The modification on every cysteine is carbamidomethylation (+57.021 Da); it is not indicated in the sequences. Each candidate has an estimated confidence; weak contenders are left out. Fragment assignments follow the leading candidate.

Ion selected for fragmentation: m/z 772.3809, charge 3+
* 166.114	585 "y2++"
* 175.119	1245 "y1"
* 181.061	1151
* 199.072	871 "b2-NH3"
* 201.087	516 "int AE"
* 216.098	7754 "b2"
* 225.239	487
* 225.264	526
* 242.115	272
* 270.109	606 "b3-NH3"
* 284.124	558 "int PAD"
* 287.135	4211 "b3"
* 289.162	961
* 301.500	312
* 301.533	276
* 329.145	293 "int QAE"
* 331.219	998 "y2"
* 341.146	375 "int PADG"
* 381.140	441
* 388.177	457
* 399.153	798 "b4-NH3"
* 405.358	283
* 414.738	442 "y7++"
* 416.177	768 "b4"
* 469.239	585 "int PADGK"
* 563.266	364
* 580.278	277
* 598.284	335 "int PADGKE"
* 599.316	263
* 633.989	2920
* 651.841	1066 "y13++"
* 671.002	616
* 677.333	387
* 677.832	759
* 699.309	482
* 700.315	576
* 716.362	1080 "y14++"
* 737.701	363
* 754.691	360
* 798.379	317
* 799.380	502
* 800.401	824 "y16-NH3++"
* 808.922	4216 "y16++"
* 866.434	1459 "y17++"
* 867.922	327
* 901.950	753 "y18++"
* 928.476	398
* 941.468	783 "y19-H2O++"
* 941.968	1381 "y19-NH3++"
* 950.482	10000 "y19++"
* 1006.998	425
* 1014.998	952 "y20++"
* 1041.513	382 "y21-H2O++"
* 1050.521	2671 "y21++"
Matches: {"SQAEPADGKEGASASTPSLAERR": 0.99}
Calculated monoisotopic mass: 2314.1149 Da
Precursor mass error: +2.6 ppm
Explained intensity: 76%
Stretches of unproven order: S1-Q2, G8-K9, G11-T16, P17-E21

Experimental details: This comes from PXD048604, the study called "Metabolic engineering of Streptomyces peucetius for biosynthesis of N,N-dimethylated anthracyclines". Biological source: Streptomyces peucetius subsp. caesius. Digestion protease: trypsin. Instrument used: Q Exactive HF. Fragmentation used: HCD.